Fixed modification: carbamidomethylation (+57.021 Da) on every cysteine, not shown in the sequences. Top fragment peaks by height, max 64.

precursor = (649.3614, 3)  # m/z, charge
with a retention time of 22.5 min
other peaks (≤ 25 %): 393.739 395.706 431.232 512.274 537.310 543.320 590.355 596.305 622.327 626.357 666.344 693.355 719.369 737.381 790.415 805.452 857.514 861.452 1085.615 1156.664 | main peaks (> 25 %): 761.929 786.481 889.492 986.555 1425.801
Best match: APPASPPTAAVEAPVSVEKK, near certain, 99%
Modified residues: none
Precursor mass error: +5.3 ppm
Intensity explained: 91%
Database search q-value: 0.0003
Measured neutral mass: 1945.062 Da
Residues the ladder does not order: A1-P2, P3-A4, P7-T8, P14-V15, S16-K20
Assigned peaks: 393.739 = y7²⁺, 512.274 = int. PVSVE, 537.310 = int. PPTAAV, 543.320 = y10²⁺, 590.355 = y5, 719.369 = b8, 761.929 = y15²⁺, 786.481 = y7, 790.415 = b9, 805.452 = y16²⁺, 857.514 = y8, 861.452 = b10, 889.492 = y18²⁺, 986.555 = y9, 1085.615 = y10, 1156.664 = y11, 1425.801 = y14

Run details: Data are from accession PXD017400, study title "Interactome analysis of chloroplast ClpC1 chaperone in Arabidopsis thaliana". The sample was sourced from Arabidopsis thaliana. Sample details: material: rosette leaf, StrepTactin affinity eluate. The digestion used trypsin. Spectrometer: Q Exactive.